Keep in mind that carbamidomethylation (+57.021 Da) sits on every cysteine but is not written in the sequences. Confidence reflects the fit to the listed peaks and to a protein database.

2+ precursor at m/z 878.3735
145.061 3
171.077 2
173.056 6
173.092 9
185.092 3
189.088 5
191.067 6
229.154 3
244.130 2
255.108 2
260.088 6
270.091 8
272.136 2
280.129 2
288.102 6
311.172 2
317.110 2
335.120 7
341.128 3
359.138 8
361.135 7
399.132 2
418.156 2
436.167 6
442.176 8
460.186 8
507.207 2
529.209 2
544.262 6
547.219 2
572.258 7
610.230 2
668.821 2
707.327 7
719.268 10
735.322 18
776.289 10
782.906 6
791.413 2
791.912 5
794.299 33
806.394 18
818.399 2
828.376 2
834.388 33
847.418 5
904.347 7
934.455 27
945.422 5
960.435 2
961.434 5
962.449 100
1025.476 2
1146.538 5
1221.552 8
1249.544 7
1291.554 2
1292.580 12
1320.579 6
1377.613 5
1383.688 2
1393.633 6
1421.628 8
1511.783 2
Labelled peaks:
m/z 191.067: y2 +GD
m/z 794.299: y8
m/z 272.136: b2 +DR
m/z 572.258: b4 +NW
m/z 735.322: b5 +Y
m/z 834.388: b6 +V
m/z 962.449: b7 +Q
m/z 1146.538: b9 +PS
m/z 1377.613: b11 +CA
m/z 173.056: y2-H2O
m/z 260.088: y3-H2O
m/z 361.135: y4-H2O
m/z 776.289: y8-H2O
m/z 904.347: y9-H2O
m/z 255.108: b2-NH3
m/z 945.422: b7-NH3
m/z 544.262: a4
m/z 707.327: a5
m/z 806.394: a6
m/z 934.455: a7
m/z 145.061: int. SG
m/z 171.077: int. TS-H2O
m/z 173.092: int. AT
m/z 185.092: int. PS
m/z 189.088: int. TS
Leading candidate: DRNWYVQPSCATSGD (confident, 99%)
Mods: only the fixed ones
Error: +0.3 ppm
Bond coverage: 8 of 14
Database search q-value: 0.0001
Protein's organism: Mus musculus
Measured neutral mass: 1754.732 Da
Stretches of unproven order: D1-R2, N3-W4, P8-S9, C10-A11, T12-S13, G14-D15

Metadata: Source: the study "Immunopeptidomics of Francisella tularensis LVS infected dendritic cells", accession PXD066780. Digestion protocol: none (no protease). What were the spectra measured on? Q Exactive.